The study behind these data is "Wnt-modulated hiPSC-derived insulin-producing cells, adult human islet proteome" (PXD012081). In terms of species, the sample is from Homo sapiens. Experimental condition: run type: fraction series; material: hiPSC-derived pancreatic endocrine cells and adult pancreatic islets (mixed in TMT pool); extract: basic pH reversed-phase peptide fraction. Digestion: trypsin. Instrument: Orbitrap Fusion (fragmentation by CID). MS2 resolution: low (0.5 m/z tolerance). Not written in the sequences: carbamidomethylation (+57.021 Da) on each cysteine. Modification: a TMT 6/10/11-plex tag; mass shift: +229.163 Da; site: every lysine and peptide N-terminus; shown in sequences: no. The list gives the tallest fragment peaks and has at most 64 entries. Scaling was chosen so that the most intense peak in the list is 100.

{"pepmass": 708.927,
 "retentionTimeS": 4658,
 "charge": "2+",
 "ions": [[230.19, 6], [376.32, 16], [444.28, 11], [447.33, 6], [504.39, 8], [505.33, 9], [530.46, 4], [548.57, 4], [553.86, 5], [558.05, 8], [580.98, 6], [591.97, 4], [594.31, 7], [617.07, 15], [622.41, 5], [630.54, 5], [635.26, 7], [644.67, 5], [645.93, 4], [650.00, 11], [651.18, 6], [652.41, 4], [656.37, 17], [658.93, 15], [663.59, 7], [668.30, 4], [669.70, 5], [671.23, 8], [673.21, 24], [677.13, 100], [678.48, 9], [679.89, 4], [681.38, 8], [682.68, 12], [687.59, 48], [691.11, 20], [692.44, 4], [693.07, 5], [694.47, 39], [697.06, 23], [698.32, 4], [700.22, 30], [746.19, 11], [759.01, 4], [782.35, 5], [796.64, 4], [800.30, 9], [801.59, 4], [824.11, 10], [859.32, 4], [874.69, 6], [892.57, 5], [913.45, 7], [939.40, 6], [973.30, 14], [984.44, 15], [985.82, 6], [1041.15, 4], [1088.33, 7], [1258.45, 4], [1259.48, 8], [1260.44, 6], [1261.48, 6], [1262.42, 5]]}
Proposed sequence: VDNIEIQK - confident, 99%
Molecular formula: C57[13C]8H111N13[15N]2O19 | Theoretical neutral mass: 1415.8390 Da | Share of listed intensity explained: 21% | Backbone bonds with an ion: 6 of 7 | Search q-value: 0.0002 | Source protein: Tetratricopeptide repeat protein 14 (TTC14, Q96N46) | Residues: 59-66 | Taxon: Homo sapiens | Observed mass: 1415.839 Da | Residues whose order the peaks leave open: V1-D2
What each peak is: {"y1": 376.32, "b2": 444.28, "y2": 504.39, "b3": 558.05, "y3": 617.07, "b4": 671.23, "p-H2O++": 700.22, "y4": 746.19, "b5-H2O": 782.35, "b5": 800.30, "y5": 859.32, "b6": 913.45, "y6": 973.30}